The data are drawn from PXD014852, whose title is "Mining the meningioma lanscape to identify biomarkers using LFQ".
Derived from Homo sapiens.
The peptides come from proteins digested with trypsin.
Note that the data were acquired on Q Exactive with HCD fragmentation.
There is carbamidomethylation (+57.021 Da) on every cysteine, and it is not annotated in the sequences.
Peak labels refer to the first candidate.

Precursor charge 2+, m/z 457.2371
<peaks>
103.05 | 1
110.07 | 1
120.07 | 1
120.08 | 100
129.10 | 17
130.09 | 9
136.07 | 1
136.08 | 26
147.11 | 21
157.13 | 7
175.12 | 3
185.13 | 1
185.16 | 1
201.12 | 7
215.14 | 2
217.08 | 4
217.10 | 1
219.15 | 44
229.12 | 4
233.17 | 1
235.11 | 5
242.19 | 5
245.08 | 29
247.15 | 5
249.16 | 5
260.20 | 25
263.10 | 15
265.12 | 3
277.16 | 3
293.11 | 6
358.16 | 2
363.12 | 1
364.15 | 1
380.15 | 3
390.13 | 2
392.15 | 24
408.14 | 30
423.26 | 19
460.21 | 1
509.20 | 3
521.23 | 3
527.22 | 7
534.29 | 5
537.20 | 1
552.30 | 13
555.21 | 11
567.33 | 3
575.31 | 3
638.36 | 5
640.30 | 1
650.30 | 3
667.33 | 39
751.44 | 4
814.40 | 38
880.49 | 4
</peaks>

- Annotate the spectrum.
    147.11 y1
  260.20 y2
  423.26 y3
  552.30 y4
  667.33 y5
  814.40 y6
  247.15 b2
  129.10 y1-18
  130.09 y1-17
  242.19 y2-18
  534.29 y4-18
  650.30 y5-17
  219.15 a2
  217.08 internal-DE-28
  235.11 internal-FD-28
  245.08 internal-DE
  249.16 internal-YL-28
  263.10 internal-FD
  265.12 internal-EY-28
  277.16 internal-YL
  293.11 internal-EY
  390.13 internal-DEY-18
  392.15 internal-FDE
  408.14 internal-DEY
  521.23 internal-DEYL
  555.21 internal-FDEY
  120.08 F immonium
  136.08 Y immonium

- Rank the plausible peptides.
    VFDEYLK (prob. 0.99)